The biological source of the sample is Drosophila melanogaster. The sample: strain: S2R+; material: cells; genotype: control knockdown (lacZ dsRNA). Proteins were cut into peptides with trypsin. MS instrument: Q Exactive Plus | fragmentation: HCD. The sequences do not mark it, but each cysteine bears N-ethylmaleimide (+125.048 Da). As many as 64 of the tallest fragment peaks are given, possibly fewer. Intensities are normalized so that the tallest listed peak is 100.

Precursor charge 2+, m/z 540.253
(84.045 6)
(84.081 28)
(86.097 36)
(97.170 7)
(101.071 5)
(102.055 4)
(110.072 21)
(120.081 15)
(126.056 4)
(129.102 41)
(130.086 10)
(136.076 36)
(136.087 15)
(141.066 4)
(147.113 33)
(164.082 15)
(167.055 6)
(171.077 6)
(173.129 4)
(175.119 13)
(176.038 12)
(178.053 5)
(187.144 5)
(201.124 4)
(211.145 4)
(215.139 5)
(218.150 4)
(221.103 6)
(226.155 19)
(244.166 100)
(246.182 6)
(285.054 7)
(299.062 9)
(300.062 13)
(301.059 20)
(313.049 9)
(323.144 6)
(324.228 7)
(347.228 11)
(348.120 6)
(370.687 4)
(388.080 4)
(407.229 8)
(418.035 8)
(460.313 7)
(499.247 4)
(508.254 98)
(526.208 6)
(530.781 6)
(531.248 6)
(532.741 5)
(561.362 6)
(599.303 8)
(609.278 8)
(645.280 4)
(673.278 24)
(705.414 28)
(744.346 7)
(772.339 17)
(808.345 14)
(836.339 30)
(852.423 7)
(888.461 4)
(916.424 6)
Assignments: 147.113 is y1; 244.166 is y2; 407.229 is y3; 916.424 is y8; 164.082 is b1; 221.103 is b2; 526.208 is b5; 673.278 is b6; 836.339 is b7; 129.102 is y1-H2O; 130.086 is y1-NH3; 226.155 is y2-H2O; 852.423 is y8-CH4SO; 609.278 is b6-CH4SO; 772.339 is b7-CH4SO; 136.087 is a1; 645.280 is a6; 808.345 is a7; 508.254 is parent-CH4SO++; 531.248 is parent-H2O++; 84.081 is imm. K-NH3; 110.072 is imm. H; 120.081 is imm. F; 136.076 is imm. Y
Suggested sequence: (+26.02)-HGSM(+15.99)AFYPK, 85%
Modifications: an acetaldehyde adduct on the N-terminus and oxidation on M4
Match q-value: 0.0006
Measured neutral mass: 1078.491 Da